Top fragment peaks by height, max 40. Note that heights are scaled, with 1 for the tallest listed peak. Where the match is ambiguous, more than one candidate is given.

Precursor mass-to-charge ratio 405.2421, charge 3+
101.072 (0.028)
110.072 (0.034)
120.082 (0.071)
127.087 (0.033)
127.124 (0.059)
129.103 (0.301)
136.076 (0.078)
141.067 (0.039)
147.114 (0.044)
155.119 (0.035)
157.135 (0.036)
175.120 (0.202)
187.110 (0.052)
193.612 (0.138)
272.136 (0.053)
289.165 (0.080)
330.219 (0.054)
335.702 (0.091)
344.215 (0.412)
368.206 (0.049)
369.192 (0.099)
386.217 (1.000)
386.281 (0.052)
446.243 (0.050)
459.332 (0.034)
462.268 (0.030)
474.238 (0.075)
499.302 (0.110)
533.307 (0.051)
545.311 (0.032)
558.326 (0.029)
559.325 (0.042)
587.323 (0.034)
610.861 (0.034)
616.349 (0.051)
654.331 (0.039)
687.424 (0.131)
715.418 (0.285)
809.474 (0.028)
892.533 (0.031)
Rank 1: KLYGAT(-h2o)VIPNR
Assignment confidence: 90%
Modified residues: dehydration on T6
Error: +5.4 ppm
Share of listed intensity explained: 57%
Source protein: DNA-directed RNA polymerase subunit beta (rpoB, A0A8S0VVU2)
Residues: 154-164
Species: Acididesulfobacillus acetoxydans
Fragment assignments:
175.12	y1
289.17	y2
386.22	y3
193.61	y3^2
499.30	y4
809.47	y8
533.31	b5
616.35	b6
715.42	b7
272.14	y2-NH3
368.21	y3-H2O
369.19	y3-NH3
687.42	a7
136.08	imm(Y)

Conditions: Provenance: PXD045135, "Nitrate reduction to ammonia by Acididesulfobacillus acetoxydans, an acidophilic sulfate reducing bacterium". The sample comes from Acididesulfobacillus acetoxydans. The sample: strain: DSM 29876; material: cells; medium: anoxic basal medium with glycerol and yeast extract; time: mid-exponential phase; treatment: nitrate as electron acceptor (20 mM nitrate). The peptides come from proteins digested with trypsin. Run on Orbitrap Exploris 480, fragmented with HCD.